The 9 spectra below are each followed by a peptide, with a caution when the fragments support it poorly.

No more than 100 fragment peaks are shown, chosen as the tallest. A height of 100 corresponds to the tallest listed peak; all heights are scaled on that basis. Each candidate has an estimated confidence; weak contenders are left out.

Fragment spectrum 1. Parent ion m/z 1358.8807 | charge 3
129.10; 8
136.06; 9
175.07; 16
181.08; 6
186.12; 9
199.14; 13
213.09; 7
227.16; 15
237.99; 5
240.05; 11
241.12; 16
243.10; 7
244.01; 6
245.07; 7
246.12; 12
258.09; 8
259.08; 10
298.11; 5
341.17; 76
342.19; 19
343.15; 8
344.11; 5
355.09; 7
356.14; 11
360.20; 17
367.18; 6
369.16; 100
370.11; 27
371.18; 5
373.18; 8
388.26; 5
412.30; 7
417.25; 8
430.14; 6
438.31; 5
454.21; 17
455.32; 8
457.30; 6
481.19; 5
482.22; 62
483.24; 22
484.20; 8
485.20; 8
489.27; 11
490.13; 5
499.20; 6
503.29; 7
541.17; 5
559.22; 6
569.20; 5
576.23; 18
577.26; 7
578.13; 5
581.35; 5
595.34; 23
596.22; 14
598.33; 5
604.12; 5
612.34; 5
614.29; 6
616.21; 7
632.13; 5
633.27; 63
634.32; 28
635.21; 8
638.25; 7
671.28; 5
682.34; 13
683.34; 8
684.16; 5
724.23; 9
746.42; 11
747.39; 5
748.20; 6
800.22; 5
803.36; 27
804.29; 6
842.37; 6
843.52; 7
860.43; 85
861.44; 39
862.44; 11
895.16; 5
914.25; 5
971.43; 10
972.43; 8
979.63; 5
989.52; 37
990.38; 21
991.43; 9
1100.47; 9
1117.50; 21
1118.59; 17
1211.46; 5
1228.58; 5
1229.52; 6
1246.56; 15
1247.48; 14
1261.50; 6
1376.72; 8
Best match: [Gln->pyro-Glu]-QSGLLLEEEEDGKEDS[Phospho]GGSSSEEDEEEQEGGLGSENAR 0.30; [Gln->pyro-Glu]-QSGLLLEEEEDGKEDSGGS[Phospho]SSEEDEEEQEGGLGSENAR 0.25; [Gln->pyro-Glu]-QSGLLLEEEEDGKEDSGGSS[Phospho]SEEDEEEQEGGLGSENAR 0.20; [Gln->pyro-Glu]-QSGLLLEEEEDGKEDSGGSSS[Phospho]EEDEEEQEGGLGSENAR 0.20
Localization is not certain.
Peak assignments for the first candidate: 369.16 is b4 | 860.43 is y9 | 341.17 is a4 | 633.27 is y6 | 482.22 is b5 | 861.44 is y9 M+1 | 989.52 is y10 | 634.32 is y6 M+1 | 370.11 is b4 M+1 | 803.36 is y8 | 595.34 is b6 | 483.24 is b5 M+1 | 990.38 is y10 M+1 | 1117.50 is y11 | 576.23 is y5 | 454.21 is a5 | 360.20 is y3 | 1118.59 is y11 M+1 | 175.07 is y1 | 1246.56 is y12 | 1247.48 is y12 M+1 | 199.14 is b2 | 246.12 is y2 | 489.27 is y4 | 746.42 is y7 | 971.43 is y10-H2O | 724.23 is b7 | 1100.47 is y11-NH3 | 616.21 is y6-NH3 | 245.07 is y4^2 | 842.37 is y9-H2O | 1229.52 is y12-NH3 | 804.29 is y8 M+1 | 747.39 is y7 M+1

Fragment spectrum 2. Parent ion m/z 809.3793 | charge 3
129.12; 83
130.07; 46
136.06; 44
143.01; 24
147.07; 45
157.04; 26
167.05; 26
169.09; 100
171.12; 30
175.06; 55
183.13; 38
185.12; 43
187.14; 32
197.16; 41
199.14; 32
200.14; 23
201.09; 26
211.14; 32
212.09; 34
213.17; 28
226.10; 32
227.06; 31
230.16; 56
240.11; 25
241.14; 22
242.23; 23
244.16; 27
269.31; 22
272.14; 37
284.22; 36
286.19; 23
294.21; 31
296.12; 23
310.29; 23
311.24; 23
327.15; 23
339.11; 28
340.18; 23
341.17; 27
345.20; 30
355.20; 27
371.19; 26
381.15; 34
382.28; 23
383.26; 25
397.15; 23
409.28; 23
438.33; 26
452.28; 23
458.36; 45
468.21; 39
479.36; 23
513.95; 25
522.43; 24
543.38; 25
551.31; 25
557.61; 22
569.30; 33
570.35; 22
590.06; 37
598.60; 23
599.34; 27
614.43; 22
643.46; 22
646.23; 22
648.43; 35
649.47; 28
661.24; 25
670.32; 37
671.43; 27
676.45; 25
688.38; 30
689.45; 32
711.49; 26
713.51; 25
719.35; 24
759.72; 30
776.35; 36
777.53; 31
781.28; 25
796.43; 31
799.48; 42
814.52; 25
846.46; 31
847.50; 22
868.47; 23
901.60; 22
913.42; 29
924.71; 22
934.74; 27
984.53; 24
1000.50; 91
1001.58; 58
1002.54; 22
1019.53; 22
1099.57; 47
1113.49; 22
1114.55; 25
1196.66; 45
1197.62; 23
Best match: no confident match

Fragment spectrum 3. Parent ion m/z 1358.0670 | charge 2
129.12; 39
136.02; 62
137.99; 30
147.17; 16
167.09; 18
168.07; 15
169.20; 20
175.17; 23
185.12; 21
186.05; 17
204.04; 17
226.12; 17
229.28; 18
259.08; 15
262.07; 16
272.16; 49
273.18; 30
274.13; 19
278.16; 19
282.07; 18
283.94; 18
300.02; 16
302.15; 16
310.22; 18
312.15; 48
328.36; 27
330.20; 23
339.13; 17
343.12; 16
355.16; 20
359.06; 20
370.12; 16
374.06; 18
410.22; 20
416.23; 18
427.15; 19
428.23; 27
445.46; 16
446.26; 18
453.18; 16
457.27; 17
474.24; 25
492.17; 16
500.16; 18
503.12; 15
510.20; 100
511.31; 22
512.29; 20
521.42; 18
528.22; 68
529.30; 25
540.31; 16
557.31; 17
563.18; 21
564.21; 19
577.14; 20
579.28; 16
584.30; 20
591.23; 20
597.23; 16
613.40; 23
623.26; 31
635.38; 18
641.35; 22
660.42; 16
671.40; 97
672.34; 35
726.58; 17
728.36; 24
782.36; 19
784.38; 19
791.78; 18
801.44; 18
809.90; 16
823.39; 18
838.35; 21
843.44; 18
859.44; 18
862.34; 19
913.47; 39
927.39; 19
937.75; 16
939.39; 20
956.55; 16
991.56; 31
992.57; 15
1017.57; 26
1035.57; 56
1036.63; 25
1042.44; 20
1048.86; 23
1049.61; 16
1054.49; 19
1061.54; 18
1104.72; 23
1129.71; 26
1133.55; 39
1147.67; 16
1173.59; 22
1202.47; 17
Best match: [Gln->pyro-Glu]-QAEDTISNASSQLSS[Phospho]PPTS[Phospho]PQSSPR 0.65; [Gln->pyro-Glu]-QAEDTISNASSQLS[Phospho]SPPTS[Phospho]PQSSPR 0.10; [Gln->pyro-Glu]-QAEDTISNAS[Phospho]SQLSSPPTS[Phospho]PQSSPR 0.05; [Gln->pyro-Glu]-QAEDTISNASS[Phospho]QLSSPPTS[Phospho]PQSSPR 0.05
Localization is not certain.
Peak assignments for the first candidate: 510.20 is b5-H2O | 671.40 is y6 | 528.22 is b5 | 1035.57 is y10-H3PO4 | 272.16 is y2 | 312.15 is b3 | 913.47 is b9 | 1133.55 is y10 | 672.34 is y6 M+1 | 623.26 is b6-H2O | 428.23 is y4-H2O | 529.30 is b5 M+1 | 728.36 is b7 | 613.40 is a6 | 175.17 is y1 | 641.35 is b6 | 511.31 is b5-H2O M+1 | 838.35 is y7 | 410.22 is b4-NH3 | 939.39 is y8 | 427.15 is b4 | 446.26 is y4 | 557.31 is y5-NH3 | 1202.47 is y11-H3PO4 or y22^2

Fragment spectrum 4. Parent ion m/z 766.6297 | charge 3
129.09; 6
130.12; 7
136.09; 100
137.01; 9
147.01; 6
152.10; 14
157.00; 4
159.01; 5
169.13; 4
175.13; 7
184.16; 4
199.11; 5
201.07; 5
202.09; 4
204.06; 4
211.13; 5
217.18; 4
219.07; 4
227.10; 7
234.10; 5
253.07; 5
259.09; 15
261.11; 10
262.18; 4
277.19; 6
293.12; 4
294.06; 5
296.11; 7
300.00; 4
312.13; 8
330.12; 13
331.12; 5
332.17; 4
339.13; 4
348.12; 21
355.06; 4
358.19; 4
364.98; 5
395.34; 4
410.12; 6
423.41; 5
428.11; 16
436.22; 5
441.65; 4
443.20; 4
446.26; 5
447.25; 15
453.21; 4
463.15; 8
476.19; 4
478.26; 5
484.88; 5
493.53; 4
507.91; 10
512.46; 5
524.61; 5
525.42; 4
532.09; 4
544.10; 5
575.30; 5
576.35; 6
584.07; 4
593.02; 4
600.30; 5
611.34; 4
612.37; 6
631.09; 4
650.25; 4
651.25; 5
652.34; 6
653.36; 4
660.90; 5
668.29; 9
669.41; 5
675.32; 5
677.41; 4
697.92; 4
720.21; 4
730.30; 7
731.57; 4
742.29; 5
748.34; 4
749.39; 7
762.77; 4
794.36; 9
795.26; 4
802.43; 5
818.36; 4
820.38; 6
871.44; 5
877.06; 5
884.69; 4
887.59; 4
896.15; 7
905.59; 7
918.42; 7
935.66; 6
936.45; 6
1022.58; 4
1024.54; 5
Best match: no peptide assigned

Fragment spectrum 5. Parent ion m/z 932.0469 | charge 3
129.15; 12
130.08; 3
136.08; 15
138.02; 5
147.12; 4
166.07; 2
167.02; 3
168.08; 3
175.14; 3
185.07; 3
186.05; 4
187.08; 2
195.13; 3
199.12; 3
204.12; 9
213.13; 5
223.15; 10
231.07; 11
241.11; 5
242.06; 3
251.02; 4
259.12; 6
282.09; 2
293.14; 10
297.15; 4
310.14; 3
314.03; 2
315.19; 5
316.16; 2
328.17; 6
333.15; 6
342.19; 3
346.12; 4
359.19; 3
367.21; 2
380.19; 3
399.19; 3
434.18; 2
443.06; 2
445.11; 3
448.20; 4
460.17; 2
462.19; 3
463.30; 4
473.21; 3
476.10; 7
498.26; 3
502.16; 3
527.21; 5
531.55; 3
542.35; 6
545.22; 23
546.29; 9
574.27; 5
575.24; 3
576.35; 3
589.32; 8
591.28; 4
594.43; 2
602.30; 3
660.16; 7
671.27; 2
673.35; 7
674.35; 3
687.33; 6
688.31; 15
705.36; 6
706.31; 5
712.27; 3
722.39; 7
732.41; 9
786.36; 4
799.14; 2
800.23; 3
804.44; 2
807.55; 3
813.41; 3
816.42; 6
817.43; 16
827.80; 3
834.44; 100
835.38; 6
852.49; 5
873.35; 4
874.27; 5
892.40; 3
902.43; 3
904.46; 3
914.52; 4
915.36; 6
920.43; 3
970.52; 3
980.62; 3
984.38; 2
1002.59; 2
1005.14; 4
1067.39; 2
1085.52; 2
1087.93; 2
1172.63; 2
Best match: EESYESSGEHESLT[Phospho]M[Oxidation]ESLKPDEGK 0.25; EESY[Phospho]ESSGEHESLTM[Oxidation]ESLKPDEGK 0.20; EESYESSGEHES[Phospho]LTM[Oxidation]ESLKPDEGK 0.20; EESYES[Phospho]SGEHESLTM[Oxidation]ESLKPDEGK 0.15
Localization is not certain.
Peak assignments for the first candidate: 545.22 is y5 | 817.43 is y21^3 | 136.08 is imm(Y) | 129.15 is y1-H2O | 231.07 is a2 | 204.12 is y2 | 546.29 is y5 M+1 | 259.12 is b2 | 333.15 is y3 | 241.11 is b2-H2O | 527.21 is y5-H2O | 315.19 is y3-H2O | 786.36 is y7 | 448.20 is y4 | 346.12 is b3 | 147.12 is y1 | 1002.59 is y9

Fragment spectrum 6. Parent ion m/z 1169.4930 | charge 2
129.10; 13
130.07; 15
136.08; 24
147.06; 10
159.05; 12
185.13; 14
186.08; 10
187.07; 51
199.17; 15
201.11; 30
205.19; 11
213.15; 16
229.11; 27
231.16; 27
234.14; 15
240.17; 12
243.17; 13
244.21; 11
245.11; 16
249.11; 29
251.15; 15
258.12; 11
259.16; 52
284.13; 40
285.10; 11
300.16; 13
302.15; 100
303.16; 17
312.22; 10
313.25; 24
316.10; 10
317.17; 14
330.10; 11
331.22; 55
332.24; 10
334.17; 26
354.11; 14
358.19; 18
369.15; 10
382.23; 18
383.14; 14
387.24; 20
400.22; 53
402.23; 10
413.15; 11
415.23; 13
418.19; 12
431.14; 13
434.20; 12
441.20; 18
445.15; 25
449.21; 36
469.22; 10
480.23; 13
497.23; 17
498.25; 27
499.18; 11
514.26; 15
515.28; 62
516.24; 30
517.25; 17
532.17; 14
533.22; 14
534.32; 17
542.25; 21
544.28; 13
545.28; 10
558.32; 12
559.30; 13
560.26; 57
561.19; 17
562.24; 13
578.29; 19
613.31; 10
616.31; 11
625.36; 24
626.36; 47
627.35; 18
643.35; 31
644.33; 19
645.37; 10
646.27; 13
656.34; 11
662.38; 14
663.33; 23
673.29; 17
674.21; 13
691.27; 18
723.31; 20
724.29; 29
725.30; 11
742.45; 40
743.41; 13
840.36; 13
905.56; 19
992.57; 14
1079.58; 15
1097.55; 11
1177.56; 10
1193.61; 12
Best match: unidentified

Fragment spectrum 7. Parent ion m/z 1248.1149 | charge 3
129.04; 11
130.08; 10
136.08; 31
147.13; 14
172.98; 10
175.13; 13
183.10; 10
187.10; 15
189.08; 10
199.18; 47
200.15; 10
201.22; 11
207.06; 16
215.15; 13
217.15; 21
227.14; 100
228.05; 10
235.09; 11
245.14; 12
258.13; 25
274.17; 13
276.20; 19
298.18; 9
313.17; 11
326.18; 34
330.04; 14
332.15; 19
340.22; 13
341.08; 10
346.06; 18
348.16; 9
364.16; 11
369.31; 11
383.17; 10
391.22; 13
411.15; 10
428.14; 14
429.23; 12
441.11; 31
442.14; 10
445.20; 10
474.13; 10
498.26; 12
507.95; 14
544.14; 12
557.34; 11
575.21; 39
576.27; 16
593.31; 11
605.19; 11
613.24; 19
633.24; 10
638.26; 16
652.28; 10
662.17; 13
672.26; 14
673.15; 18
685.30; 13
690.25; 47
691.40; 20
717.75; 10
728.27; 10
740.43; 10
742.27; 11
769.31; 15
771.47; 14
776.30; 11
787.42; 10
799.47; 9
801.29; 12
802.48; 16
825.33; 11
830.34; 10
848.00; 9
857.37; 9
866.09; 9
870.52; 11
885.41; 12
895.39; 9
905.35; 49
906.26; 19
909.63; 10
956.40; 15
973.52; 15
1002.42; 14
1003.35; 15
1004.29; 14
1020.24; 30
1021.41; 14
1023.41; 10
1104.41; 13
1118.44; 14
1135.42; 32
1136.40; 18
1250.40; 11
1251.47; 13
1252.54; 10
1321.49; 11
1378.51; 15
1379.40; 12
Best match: unidentified

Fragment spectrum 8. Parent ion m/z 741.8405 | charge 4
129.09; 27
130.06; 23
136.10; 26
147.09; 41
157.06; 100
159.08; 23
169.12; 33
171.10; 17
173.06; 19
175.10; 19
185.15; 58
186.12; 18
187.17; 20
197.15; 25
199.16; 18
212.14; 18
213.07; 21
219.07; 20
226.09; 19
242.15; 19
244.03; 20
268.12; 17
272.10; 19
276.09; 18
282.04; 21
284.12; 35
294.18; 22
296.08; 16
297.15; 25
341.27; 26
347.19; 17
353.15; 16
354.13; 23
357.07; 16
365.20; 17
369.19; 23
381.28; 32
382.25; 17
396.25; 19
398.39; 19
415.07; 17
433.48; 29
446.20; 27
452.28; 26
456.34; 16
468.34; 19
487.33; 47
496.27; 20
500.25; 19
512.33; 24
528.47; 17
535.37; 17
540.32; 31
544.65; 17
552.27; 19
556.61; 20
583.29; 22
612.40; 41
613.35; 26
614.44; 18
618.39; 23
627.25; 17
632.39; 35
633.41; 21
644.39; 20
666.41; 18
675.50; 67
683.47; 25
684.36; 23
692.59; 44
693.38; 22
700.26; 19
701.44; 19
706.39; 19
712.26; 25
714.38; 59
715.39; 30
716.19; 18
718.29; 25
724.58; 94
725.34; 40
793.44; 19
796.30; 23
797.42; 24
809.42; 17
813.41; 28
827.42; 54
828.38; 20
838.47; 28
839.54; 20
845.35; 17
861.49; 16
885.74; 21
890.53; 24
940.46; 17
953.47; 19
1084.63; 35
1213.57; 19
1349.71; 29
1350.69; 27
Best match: SPPVAMETASTGM[Oxidation]AAVPDALDHS[Phospho]PSSTLK 0.90
Precursor error: +1.2 ppm
Peak assignments: 157.06 is a2 | 724.58 is y13^2 | 675.50 is y13-H3PO4^2 | 185.15 is b2 | 147.09 is y1 | 632.39 is y6 | 381.28 is b4 | 540.32 is y15^3 | 1349.71 is y13-H3PO4 | 813.41 is b8 | 838.47 is y8-H3PO4 | 452.28 is b5 | 618.39 is y11^2 | 583.29 is b6 | 953.47 is y9-H3PO4 or b10-H2O | 535.37 is y5 | 809.42 is y15^2

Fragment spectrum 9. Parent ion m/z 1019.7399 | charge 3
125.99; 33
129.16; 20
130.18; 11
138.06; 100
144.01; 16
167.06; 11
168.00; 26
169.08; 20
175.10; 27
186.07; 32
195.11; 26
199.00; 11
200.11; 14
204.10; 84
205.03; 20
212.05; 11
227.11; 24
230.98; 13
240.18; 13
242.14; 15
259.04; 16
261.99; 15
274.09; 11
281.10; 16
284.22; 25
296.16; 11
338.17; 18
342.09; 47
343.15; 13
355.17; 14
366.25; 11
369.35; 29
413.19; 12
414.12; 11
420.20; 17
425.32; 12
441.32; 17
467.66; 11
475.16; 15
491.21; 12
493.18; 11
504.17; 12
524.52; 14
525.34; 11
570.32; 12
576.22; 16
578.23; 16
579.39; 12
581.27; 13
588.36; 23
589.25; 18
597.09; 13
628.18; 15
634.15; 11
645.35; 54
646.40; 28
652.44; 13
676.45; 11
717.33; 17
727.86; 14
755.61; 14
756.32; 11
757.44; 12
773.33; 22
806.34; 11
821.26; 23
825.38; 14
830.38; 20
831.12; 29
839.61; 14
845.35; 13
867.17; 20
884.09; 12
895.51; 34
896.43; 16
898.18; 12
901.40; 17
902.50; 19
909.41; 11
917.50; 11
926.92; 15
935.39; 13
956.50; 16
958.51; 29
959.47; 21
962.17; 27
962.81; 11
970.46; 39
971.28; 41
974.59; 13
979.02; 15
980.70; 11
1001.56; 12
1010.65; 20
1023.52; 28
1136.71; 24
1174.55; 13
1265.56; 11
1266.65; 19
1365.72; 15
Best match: EEPEDVGM[Oxidation]APGEASQGS[Phospho]DSEGGAQGPASASR with an M+1 precursor 0.50; EEPEDVGM[Oxidation]APGEAS[Phospho]QGSDSEGGAQGPASASR with an M+1 precursor 0.40; EEPEDVGM[Oxidation]APGEASQGSDS[Phospho]EGGAQGPASASR with an M+1 precursor 0.05
Localization is not certain.
Peak assignments for the first candidate: 645.35 is y7 | 958.51 is y11 | 646.40 is y7 M+1 | 175.10 is y1 | 821.26 is y17^2 | 588.36 is y6 | 773.33 is y8 | 959.47 is y11 M+1 | 338.17 is b3-H2O | 901.40 is y10 | 420.20 is y4 | 259.04 is b2 | 1174.55 is y13 | 757.44 is y16^2 | 491.21 is y5 | 570.32 is y6-H2O | 756.32 is b7

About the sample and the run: Sample from Mus musculus. Spectra from Orbitrap Fusion Lumos. Fragment masses are of low resolution, good to about 0.5 m/z.